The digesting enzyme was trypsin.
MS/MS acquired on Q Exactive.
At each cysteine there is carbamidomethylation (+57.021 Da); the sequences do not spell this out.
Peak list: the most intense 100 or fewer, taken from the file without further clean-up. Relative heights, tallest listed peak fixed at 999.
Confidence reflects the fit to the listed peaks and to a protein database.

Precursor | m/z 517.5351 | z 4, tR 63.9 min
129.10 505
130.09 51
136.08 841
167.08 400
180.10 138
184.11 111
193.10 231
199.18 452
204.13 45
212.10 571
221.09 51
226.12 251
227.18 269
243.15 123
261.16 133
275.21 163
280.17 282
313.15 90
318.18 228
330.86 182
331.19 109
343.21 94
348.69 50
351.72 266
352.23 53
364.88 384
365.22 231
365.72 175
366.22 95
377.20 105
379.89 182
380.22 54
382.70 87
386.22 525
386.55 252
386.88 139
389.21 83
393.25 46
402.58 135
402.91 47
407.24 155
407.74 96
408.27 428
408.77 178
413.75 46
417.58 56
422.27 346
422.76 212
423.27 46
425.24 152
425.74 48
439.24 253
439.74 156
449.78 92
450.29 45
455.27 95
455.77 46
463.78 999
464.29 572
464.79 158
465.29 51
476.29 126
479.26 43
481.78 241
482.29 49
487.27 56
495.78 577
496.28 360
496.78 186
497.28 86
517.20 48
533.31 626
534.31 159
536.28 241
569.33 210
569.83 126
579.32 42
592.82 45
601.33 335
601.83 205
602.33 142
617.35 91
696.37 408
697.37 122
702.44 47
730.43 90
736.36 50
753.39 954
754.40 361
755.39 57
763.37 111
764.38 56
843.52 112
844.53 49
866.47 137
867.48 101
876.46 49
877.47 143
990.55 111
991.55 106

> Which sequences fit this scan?
RFKGQILM[Oxidation]PNIGYGSNKK
ID confidence: 0.99
Could also be: none

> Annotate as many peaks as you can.
129.10 is y1-H2O | 130.09 is y1-NH3 | 136.08 is Y immonium | 275.21 is y2 | 330.86 is b8³⁺ | 331.19 is b8³⁺+i | 348.69 is y6²⁺ | 377.20 is y7²⁺ | 413.75 is b7-NH3²⁺ | 422.27 is b7²⁺ | 422.76 is b7²⁺+i | 423.27 is b7²⁺+2i | 476.29 is y4 | 487.27 is b8-NH3²⁺ | 495.78 is b8²⁺ | 496.28 is b8²⁺+i | 496.78 is b8²⁺+2i | 533.31 is y5 | 534.31 is y5+i | 592.82 is b10-NH3²⁺ | 601.33 is b10²⁺ | 601.83 is b10²⁺+i | 602.33 is b10²⁺+2i | 617.35 is b5 | 696.37 is y6 | 697.37 is y6+i | 702.44 is a6 | 730.43 is b6 | 736.36 is y7-NH3 | 753.39 is y7 | 754.40 is y7+i | 755.39 is y7+2i | 843.52 is b7 | 844.53 is b7+i | 866.47 is y8 | 990.55 is b8 | 991.55 is b8+i